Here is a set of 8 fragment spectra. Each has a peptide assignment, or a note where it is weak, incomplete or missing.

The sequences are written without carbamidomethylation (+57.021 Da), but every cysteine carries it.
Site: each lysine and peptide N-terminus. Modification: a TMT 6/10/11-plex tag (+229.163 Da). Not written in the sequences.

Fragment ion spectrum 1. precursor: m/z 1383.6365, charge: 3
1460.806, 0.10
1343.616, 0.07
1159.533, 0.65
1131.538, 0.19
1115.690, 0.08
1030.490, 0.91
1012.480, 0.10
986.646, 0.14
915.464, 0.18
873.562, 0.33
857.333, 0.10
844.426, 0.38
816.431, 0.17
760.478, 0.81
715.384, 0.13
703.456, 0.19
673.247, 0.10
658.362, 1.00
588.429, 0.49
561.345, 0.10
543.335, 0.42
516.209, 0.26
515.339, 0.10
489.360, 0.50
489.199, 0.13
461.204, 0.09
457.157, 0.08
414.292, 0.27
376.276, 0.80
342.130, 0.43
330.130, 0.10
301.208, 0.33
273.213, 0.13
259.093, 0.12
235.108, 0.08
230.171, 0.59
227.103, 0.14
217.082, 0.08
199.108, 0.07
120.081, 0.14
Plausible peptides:
- ALEN[Deamidated]GEADEPSFS[Phospho]DPEDFVDDVSEEELLGDVLK (confidence 0.70)
- ALEN[Deamidated]GEADEPS[Phospho]FSDPEDFVDDVSEEELLGDVLK (confidence 0.15)
- ALEN[Deamidated]GEADEPSFSDPEDFVDDVS[Phospho]EEELLGDVLK (confidence 0.10)
Localization is not certain.
Species: Mus musculus
Fragment annotation, taking the likeliest candidate: Imm-F = 120.081; internal EP-CO = 199.108; internal SE = 217.082; internal EP = 227.103; cleaved tag = 230.171; internal SF = 235.108; internal EE = 259.093; a1 = 273.213; b1 = 301.208; internal VDD = 330.130; internal DEP = 342.130; y1 = 376.276; b2 = 414.292; internal DPED = 457.157; internal EPSF = 461.204; internal PEDF = 489.199; y2 = 489.360; a3 = 515.339; b3 = 543.335; y3 = 588.429; b4 = 658.362; y4 = 703.456; b5 = 715.384; y5 = 760.478; a6 = 816.431; b6 = 844.426; y6 = 873.562; b7 = 915.464; y7 = 986.646; b8-H2O = 1012.480; b8 = 1030.490; y8 = 1115.690; a9 = 1131.538; b9 = 1159.533; b11 = 1343.616; y11 = 1460.806

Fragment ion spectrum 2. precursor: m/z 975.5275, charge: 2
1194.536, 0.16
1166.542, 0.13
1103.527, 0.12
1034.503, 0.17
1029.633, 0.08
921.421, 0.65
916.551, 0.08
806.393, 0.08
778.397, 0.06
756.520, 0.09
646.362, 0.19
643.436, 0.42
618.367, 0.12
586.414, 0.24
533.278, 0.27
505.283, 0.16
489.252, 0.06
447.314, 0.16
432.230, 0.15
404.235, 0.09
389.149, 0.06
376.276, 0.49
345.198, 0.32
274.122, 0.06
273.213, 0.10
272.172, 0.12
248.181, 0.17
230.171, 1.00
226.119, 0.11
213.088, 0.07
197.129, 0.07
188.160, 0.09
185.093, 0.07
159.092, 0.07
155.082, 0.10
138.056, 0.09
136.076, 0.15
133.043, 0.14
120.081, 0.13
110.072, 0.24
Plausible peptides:
- N[Deamidated]STLCDLCIGPLK (confidence 0.99)
Monoisotopic mass: 1949.0368 Da
Matched intensity: 75%
Backbone bonds with an ion: 11 of 12
Species: Mus musculus
Fragment annotation: Imm-C(cam) = 133.043; internal GP = 155.082; cleaved tag = 230.171; internal LC = 274.122; b1 = 345.198; y1 = 376.276; internal LCD = 389.149; a2 = 404.235; b2 = 432.230; a3 = 505.283; b3 = 533.278; y3 = 586.414; a4 = 618.367; y4 = 643.436; b4 = 646.362; y5 = 756.520; a5 = 778.397; b5 = 806.393; y6 = 916.551; b6 = 921.421; y7 = 1029.633; b7 = 1034.503; a8 = 1166.542; b8 = 1194.536

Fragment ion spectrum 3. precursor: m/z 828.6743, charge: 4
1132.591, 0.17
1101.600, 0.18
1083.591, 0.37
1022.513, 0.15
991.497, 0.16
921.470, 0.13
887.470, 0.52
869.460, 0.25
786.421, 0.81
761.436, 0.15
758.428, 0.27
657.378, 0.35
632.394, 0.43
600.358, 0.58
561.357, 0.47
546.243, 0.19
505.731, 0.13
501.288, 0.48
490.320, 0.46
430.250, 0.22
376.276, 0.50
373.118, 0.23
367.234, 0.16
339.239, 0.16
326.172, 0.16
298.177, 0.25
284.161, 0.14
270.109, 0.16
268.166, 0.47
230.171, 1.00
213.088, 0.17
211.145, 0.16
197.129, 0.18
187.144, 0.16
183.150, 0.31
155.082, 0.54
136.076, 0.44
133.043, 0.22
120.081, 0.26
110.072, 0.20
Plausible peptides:
- AEAVGETLTLPGLVSADN[Deamidated]GTYTCEAANK (confidence 0.90)
Monoisotopic mass: 3310.6644 Da
Matched intensity: 78%
Backbone bonds with an ion: 14 of 27
Species: Mus musculus
Fragment annotation: Imm-C(cam) = 133.043; Imm-Y = 136.076; internal PG = 155.082; internal LP-CO = 183.150; internal LP = 211.145; cleaved tag = 230.171; internal LPG = 268.166; internal PGLV = 367.234; y1 = 376.276; b2 = 430.250; y2 = 490.320; b3 = 501.288; y3 = 561.357; b4 = 600.358; y4 = 632.394; b5 = 657.378; a6 = 758.428; y5 = 761.436; b6 = 786.421; b7-H2O = 869.460; b7 = 887.470; y6 = 921.470; y7 = 1022.513; b9-H2O = 1083.591; b9 = 1101.600

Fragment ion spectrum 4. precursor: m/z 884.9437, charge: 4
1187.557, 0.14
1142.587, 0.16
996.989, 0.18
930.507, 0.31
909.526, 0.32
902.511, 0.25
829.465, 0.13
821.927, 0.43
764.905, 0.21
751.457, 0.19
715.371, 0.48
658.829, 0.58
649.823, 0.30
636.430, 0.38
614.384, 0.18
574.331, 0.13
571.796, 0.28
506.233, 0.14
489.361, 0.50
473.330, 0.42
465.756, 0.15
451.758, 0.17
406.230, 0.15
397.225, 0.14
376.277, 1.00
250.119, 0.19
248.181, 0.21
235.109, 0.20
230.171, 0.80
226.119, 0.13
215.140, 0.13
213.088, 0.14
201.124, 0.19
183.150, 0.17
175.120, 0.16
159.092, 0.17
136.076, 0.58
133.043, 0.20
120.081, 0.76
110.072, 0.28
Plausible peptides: none found

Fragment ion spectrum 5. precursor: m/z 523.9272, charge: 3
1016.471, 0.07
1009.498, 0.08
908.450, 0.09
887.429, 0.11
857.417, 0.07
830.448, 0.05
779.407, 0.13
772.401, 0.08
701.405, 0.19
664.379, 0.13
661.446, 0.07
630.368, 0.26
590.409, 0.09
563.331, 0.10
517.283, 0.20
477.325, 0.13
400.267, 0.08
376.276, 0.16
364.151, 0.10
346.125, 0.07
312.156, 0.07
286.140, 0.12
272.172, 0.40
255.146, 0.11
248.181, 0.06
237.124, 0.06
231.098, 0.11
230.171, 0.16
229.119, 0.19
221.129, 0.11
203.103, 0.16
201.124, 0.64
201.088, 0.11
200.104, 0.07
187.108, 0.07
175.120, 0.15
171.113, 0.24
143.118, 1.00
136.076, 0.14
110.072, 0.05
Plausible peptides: unidentified

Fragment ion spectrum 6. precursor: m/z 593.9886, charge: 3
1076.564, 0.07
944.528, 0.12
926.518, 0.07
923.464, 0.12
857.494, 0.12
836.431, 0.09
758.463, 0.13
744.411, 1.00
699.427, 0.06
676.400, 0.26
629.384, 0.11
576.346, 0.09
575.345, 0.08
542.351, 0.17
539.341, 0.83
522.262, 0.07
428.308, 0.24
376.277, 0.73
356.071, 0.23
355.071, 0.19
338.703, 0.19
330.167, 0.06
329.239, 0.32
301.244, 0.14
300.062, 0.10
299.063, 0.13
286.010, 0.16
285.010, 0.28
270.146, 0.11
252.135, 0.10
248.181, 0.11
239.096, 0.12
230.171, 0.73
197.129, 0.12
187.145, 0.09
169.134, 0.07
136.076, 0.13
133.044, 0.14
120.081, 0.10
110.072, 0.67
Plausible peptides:
- VVNSDISCHYK (confidence 0.99)
Monoisotopic mass: 1778.9391 Da
Matched intensity: 72%
Backbone bonds with an ion: 10 of 10
Species: Mus musculus
Fragment annotation: Imm-H = 110.072; Imm-C(cam) = 133.044; Imm-Y = 136.076; cleaved tag = 230.171; a1 = 301.244; b1 = 329.239; y3²⁺ = 338.703; y1 = 376.277; b2 = 428.308; y2 = 539.341; b3 = 542.351; b4 = 629.384; y3 = 676.400; b5 = 744.411; y4 = 836.431; b6 = 857.494; y5 = 923.464; b7-H2O = 926.518; b7 = 944.528

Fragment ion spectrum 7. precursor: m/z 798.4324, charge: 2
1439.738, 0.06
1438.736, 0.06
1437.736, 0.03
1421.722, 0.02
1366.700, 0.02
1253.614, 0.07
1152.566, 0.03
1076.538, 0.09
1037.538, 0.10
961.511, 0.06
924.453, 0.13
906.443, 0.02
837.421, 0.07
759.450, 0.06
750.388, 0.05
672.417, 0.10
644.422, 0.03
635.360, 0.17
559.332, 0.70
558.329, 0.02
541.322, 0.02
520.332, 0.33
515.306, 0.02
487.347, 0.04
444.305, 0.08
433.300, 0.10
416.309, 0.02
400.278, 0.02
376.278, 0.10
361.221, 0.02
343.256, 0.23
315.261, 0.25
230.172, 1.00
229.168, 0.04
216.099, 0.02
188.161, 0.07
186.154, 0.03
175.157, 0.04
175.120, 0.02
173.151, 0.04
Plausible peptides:
- ITN[Deamidated]ISSDDSGK (confidence 0.99)
Monoisotopic mass: 1594.8456 Da
Matched intensity: 87%
Backbone bonds with an ion: 10 of 10
Species: Mus musculus
Fragment annotation: cleaved tag = 230.172; a1 = 315.261; b1 = 343.256; y1 = 376.278; a2 = 416.309; y2 = 433.300; b2 = 444.305; y3 = 520.332; b3-H2O = 541.322; b3 = 559.332; y4 = 635.360; a4 = 644.422; b4 = 672.417; y5 = 750.388; b5 = 759.450; y6 = 837.421; y7-H2O = 906.443; y7 = 924.453; b7 = 961.511; y8 = 1037.538; b8 = 1076.538; y9 = 1152.566; y10 = 1253.614

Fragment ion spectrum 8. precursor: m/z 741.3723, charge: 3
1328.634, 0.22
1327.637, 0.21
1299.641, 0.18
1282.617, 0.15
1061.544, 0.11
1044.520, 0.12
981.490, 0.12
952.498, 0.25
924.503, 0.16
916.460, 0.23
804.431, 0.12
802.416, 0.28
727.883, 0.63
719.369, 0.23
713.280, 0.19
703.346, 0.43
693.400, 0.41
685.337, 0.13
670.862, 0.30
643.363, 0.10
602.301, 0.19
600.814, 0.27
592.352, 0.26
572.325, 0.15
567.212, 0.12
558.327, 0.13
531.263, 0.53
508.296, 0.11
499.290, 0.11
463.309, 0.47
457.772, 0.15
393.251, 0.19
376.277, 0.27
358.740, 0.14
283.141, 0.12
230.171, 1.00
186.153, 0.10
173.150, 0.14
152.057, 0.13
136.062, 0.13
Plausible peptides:
- KES[Phospho]ETQCQTESK (confidence 0.98)
Monoisotopic mass: 2221.0906 Da
Matched intensity: 37%
Backbone bonds with an ion: 6 of 11
Species: Mus musculus
Fragment annotation: cleaved tag = 230.171; b2²⁺ = 358.740; y1 = 376.277; b3-H3PO4²⁺ = 393.251; b4-H3PO4²⁺ = 457.772; y2 = 463.309; b5-H3PO4²⁺ = 508.296; b6-H3PO4²⁺ = 572.325; y3 = 592.352; y4 = 693.400; y5-NH3 = 804.431; y6 = 981.490

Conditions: Organism of origin: Mus musculus.